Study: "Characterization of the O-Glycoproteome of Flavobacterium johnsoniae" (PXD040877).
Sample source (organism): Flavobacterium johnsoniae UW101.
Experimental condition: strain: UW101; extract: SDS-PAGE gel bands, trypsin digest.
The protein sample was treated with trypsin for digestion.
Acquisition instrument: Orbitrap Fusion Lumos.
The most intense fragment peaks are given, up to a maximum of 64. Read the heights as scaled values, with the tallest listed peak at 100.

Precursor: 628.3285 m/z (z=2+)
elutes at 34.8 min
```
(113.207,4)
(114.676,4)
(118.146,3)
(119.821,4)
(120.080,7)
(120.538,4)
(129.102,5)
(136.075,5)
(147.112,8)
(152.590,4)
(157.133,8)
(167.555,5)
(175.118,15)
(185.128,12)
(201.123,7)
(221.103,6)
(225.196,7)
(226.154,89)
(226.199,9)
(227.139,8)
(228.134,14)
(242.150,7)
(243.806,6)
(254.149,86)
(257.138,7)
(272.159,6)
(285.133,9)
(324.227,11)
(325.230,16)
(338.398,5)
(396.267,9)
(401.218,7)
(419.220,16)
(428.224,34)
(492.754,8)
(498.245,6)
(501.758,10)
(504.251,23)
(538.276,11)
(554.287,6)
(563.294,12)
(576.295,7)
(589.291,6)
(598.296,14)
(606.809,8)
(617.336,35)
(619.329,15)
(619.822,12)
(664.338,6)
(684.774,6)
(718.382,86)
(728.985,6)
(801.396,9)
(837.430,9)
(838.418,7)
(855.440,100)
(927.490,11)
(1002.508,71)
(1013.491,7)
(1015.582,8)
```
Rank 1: (+26.02)-NLFHTITNGGR, probability 85%
Mods: an acetaldehyde adduct on the N-terminus
Calculated mass: 1254.6469 Da
Precursor mass error: -3.6 ppm
Explained intensity: 69%
Backbone bonds with an ion: 6 of 10
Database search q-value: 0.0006
Protein's organism: Flavobacterium johnsoniae
Observed mass: 1254.642 Da
Fragment matches: 855.44 y_8; 226.15 a_2; 254.15 b_2; 718.38 y_7; 1002.51 y_9; 617.34 y_6; 428.22 y_8^2+; 504.25 y_5; 419.22 y_8-H2O^2+; 175.12 y_1; 619.33 precursor-H2O^2+; 619.82 precursor-NH3^2+; 538.28 b_4; 501.76 y_9^2+; 285.13 FH internal; 837.43 y_8-H2O; 492.75 y_9-H2O^2+; 401.22 b_3; 120.08 Imm-F; 838.42 y_8-NH3; 257.14 FH-CO internal